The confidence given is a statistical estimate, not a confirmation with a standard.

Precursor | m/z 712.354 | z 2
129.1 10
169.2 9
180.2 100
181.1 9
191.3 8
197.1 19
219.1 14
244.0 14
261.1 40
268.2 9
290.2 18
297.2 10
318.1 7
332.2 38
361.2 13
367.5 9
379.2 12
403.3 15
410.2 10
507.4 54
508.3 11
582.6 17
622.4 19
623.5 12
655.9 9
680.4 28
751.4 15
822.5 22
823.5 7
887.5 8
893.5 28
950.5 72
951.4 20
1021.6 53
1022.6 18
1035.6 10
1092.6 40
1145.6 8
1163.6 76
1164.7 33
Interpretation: IM[+15.9949]AAAGAAEDGFRK 0.99
Chemical formula: C60H98N18O20S
Bond coverage: 10 of 13
Observed mass: 1422.693 Da
Residues whose order the peaks leave open: G11-K14
Peak identities: y4 = 507.4; y5 = 622.4; y6 = 751.4; y7 = 822.5; y8 = 893.5; y9 = 950.5; y10 = 1021.6; y11 = 1092.6; y12 = 1163.6; y12 2+ = 582.6; y13 2+ = 655.9; b2 = 261.1; b3 = 332.2; b4 = 403.3; y1-H2O = 129.1; y12-H2O = 1145.6; y4 isotope = 508.3; y7 isotope = 823.5; y9 isotope = 951.4; y10 isotope = 1022.6; y12 isotope = 1164.7

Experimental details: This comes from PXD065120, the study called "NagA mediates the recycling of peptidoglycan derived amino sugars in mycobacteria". The sample material stems from Mycolicibacterium smegmatis. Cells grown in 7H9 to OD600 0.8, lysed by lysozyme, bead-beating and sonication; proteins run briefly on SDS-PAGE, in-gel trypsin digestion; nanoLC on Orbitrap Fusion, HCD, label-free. Recorded for this sample: material: whole cells; medium: Middlebrook 7H9; time: mid-exponential phase (OD600 0.8); genotype: wild type. Digested with trypsin. Data were collected on Orbitrap Fusion. Fragment tolerance: 0.5 m/z.